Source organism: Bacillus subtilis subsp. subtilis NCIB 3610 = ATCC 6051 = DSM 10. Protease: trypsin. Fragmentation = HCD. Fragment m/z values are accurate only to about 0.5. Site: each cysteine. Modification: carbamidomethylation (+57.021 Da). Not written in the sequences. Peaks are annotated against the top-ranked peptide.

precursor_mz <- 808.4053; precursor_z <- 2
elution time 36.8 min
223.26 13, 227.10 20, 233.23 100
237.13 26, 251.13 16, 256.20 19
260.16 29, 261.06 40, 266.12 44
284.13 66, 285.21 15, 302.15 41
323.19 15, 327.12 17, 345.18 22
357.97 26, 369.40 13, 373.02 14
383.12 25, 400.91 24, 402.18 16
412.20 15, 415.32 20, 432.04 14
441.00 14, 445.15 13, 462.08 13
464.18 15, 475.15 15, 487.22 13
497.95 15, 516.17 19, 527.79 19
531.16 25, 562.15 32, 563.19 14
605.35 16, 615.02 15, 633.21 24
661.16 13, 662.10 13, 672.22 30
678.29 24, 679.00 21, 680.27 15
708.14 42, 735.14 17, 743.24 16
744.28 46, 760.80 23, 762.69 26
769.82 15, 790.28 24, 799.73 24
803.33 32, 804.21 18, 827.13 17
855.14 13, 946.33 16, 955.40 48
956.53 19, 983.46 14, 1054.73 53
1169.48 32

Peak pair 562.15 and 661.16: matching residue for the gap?
Taking the difference yields 99.01, in agreement with valine (V), residue mass 99.07.

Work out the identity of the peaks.
- y2, 284.13
- y3, 383.12
- y5, 633.21
- y8, 955.40
- y9++, 527.79
- y10, 1169.48
- y11++, 678.29
- b2, 261.06
- b4, 562.15
- b5, 661.16
- b8, 983.46
- y2-H2O, 266.12
- y6-NH3, 744.28
- a2, 233.23
- b4 13C, 563.19
- y8 13C, 956.53

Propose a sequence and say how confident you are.
FLWDVGHQSYVHK
Estimated confidence: 0.99
Could also be: none

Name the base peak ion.
Peak m/z 233.23 -> a2: the first 2 residues (FL), charge 1+, minus CO.

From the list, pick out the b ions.
b2, b4, b5 and b8.

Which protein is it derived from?
1-deoxy-D-xylulose-5-phosphate synthase (dxs, P54523), residues 66 to 78.